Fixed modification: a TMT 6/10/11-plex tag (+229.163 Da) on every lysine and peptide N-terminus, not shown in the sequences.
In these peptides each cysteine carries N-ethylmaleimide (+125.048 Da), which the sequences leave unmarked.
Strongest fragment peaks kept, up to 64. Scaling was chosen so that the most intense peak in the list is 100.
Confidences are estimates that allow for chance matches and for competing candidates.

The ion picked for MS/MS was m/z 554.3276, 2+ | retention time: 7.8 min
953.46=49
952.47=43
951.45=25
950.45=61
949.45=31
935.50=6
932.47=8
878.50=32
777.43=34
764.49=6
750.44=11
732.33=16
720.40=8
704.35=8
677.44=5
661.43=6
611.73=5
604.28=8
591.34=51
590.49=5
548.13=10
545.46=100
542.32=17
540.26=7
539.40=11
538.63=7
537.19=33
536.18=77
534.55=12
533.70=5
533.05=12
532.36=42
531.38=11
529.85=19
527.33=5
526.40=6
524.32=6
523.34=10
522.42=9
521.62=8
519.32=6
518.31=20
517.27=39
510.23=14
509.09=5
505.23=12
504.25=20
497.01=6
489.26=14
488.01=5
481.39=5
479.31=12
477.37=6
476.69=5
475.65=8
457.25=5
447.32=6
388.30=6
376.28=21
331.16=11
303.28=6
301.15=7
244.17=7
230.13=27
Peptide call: TGESGAK
Reliability: 0.99
PTMs: only the fixed ones
Matched intensity: 32%
Backbone bonds with an ion: 6 of 6
Organism: Mus musculus
Neutral mass: 1106.641 Da
Peak labels: y1 at 376.28, y2 at 447.32, y3 at 504.25, y4 at 591.34, y5 at 720.40, y6 at 777.43, b1 at 331.16, b2 at 388.30, b3 at 517.27, b4 at 604.28, b5 at 661.43, b6 at 732.33, a1 at 303.28, a3 at 489.26, a6 at 704.35, precursor-18^2+ at 545.46

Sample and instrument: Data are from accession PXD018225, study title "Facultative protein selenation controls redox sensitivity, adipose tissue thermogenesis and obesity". Sample from Mus musculus. The study developed a mass spectrometric method to detect selenium incorporated into proteins in place of sulfur, focusing on thermogenic adipose tissue in mice. It examined facultative selenocysteine incorporation at cysteine sites such as UCP1 C253 and the effect of dietary selenium supplementation. Cleavage enzyme: trypsin. Data were collected with CID fragmentation on LTQ Orbitrap Velos. Expect fragment mass errors of up to 0.5 m/z.